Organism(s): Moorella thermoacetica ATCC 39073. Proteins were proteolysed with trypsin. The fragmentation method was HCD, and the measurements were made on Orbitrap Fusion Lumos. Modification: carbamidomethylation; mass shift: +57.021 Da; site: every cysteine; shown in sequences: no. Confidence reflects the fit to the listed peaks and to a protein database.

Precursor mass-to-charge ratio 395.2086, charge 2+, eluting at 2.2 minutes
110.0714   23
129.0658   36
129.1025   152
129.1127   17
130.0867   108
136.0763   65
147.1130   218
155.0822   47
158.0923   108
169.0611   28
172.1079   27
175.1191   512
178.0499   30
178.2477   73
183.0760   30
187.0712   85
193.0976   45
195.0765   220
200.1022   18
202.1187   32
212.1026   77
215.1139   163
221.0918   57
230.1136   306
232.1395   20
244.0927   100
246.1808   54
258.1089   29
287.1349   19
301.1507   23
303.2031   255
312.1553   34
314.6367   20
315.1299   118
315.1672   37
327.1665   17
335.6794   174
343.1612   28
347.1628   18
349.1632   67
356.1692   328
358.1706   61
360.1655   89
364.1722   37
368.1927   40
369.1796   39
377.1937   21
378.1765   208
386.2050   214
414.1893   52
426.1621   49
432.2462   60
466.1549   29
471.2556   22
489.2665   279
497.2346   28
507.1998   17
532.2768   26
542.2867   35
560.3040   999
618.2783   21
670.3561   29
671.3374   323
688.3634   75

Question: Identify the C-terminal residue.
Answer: Lysine, symbol K.

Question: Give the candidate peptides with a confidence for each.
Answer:
  TQAGEGVK (confidence 0.99)

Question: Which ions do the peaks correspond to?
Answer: 147.1130 y1+ +K, 246.1808 y2+ +V, 303.2031 y3+ +G, 432.2462 y4+ +E, 489.2665 y5+ +G, 560.3040 y6+ +A, 688.3634 y7+ +Q, 230.1136 b2+ +TQ, 301.1507 b3+ +A, 358.1706 b4+ +G, 129.1025 y1-H2O+, 130.0867 y1-NH3+, 471.2556 y5-H2O+, 670.3561 y7-H2O+, 671.3374 y7-NH3+, 335.6794 y7-H2O++, 212.1026 b2-H2O+, 202.1187 a2+, 386.2050 prec-H2O++, 129.0658 internal AG, 169.0611 internal GE-H2O, 172.1079 internal QA-CO, 187.0712 internal GE, 200.1022 internal QA, 244.0927 internal GEG, 258.1089 internal AGE, 315.1299 internal AGEG, 343.1612 internal GEGV